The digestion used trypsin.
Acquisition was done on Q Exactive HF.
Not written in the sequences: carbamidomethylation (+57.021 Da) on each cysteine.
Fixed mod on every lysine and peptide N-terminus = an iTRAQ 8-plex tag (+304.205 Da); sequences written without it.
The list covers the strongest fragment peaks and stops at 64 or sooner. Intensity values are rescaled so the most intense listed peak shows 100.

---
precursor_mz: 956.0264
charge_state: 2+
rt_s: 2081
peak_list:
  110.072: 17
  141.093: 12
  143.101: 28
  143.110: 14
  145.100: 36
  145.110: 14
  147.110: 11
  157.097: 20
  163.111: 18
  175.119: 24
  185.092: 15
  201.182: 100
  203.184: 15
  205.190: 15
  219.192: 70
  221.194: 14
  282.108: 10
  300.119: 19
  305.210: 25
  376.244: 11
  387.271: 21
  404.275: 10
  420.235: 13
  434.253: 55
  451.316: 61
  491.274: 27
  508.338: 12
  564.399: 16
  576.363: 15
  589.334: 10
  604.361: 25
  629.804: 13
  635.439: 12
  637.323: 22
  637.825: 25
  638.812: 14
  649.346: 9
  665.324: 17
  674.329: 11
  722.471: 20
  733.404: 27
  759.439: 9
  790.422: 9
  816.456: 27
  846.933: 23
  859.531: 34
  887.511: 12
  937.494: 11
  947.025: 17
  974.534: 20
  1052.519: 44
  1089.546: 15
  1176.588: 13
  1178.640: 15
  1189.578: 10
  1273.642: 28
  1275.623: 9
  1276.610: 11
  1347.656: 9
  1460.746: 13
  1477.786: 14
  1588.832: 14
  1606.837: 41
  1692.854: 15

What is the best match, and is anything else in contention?
Q[Deamidated]GIEGFDHSALK
Confidence: 0.99

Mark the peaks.
110.072 is Imm-H, 305.210 is cleaved tag, 434.253 is b1, 451.316 is y1, 491.274 is b2, 564.399 is y2, 576.363 is a3, 604.361 is b3, 629.804 is b9-18^2, 635.439 is y3, 638.812 is b9^2, 665.324 is b10-18^2, 674.329 is b10^2, 722.471 is y4, 733.404 is b4, 790.422 is b5, 859.531 is y5, 937.494 is b6, 947.025 is parent-18^2, 1052.519 is b7, 1178.640 is y8, 1189.578 is b8, 1276.610 is b9, 1347.656 is b10, 1460.746 is b11, 1477.786 is y11

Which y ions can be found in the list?
y1, y2, y3, y4, y5, y8 and y11.

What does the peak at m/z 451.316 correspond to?
At m/z 451.316 the ion is y1, which denotes the last residue (K), charge 1+.